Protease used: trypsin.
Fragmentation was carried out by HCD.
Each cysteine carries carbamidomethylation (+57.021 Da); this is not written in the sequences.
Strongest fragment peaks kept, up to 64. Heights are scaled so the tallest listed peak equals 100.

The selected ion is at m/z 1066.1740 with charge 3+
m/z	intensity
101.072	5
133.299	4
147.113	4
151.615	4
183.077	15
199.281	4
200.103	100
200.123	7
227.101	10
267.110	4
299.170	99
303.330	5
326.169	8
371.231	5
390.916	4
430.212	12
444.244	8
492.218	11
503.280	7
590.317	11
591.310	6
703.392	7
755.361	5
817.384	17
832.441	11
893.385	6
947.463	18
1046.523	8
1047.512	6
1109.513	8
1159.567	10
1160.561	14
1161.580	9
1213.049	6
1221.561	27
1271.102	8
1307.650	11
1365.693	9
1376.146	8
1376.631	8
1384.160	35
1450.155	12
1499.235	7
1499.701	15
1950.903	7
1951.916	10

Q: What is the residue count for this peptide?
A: 28 residues.

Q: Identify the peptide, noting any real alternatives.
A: AQVMPEVPQHEPSTTQEFNVDELSNELK
Confidence: 99%

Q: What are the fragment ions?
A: immonium Q = 101.07 | y1 = 147.11 | b2-NH3 = 183.08 | b2 = 200.10 | internal PE = 227.10 | internal HE = 267.11 | b3 = 299.17 | internal PEV = 326.17 | y3-H2O = 371.23 | b4 = 430.21 | internal PQHE = 492.22 | y4 = 503.28 | y5 = 590.32 | y6 = 703.39 | b7 = 755.36 | y7 = 832.44 | y8 = 947.46 | y9 = 1046.52 | y10 = 1160.56 | y21-NH3(2+) = 1213.05 | y21(2+) = 1221.56 | y22(2+) = 1271.10 | y11 = 1307.65 | y24(2+) = 1384.16 | y26(2+) = 1499.24 | y17 = 1950.90 | y17 M+1 = 1951.92

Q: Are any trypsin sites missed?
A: None.

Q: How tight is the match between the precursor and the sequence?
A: We calculate m/z 1066.1750, so the error is -0.9 ppm.

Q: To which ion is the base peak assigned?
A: m/z 200.103 is labelled b2, which refers to the first 2 residues (AQ), charge 1+.